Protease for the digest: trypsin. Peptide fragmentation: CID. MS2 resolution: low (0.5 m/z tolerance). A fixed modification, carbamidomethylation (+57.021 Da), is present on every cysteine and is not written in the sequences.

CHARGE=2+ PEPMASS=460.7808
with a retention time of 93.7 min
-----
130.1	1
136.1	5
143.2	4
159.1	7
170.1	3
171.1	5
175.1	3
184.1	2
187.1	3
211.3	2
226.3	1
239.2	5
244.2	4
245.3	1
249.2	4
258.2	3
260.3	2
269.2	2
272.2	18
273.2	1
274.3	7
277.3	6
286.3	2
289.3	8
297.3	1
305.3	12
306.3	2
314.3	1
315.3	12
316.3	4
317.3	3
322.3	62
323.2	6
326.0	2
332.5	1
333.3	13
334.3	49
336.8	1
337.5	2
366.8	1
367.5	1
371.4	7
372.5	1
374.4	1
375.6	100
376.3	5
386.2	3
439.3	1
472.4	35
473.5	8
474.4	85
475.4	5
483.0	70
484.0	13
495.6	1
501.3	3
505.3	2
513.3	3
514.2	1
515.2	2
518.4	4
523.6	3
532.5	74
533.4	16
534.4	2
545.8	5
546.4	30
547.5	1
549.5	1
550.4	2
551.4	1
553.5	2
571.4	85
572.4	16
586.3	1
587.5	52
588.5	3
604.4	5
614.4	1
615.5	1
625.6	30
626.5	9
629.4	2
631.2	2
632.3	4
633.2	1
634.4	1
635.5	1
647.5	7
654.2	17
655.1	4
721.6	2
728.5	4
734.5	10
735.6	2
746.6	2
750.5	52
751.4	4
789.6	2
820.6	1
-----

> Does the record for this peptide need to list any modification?
No reportable modification.

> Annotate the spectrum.
y1 = 175.1; y2 = 274.3; y4 = 474.4; y5 = 587.5; y6 = 750.5; b2 = 171.1; b3 = 334.3; b5 = 546.4; b6 = 647.5; b7 = 746.6; b7-18 = 728.5; a2 = 143.2; a5 = 518.4; Y immonium = 136.1; y4 isotope = 475.4; b5 isotope = 547.5; y5 isotope = 588.5; y6 isotope = 751.4

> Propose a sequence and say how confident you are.
GLYLVTVR - almost certain, 99%

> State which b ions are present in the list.
b2, b3, b5, b6 and b7.